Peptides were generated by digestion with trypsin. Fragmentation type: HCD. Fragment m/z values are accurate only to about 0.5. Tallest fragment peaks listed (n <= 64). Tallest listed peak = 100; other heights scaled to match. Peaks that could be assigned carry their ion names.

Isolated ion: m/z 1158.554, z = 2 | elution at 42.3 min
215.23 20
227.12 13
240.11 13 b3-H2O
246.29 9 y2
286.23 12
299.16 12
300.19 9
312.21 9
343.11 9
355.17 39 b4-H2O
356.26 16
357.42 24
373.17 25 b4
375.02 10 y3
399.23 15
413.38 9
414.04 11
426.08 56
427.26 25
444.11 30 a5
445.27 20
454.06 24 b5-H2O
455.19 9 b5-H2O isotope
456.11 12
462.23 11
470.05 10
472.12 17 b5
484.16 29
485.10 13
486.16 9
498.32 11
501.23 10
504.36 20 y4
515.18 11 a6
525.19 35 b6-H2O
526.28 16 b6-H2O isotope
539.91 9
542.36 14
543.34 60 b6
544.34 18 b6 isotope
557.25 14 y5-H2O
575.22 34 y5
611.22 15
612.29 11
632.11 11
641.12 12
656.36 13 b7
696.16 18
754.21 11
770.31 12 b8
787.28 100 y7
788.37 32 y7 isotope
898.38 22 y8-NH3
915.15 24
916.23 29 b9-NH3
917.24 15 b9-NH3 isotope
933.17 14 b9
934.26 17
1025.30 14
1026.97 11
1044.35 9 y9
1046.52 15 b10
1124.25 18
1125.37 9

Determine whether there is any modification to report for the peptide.
No, none.

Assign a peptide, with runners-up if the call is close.
EGADVAINYLPEEQPDAEEVK
Chance of being right: 0.99

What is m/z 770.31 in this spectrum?
Ion b8 is the peak at m/z 770.31: the first 8 residues (EGADVAIN), charge 1+.

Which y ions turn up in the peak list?
y2, y3, y4, y5, y7 and y9.

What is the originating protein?
Uncharacterized oxidoreductase YhxD (yhxD, P40398), residues 74 to 94.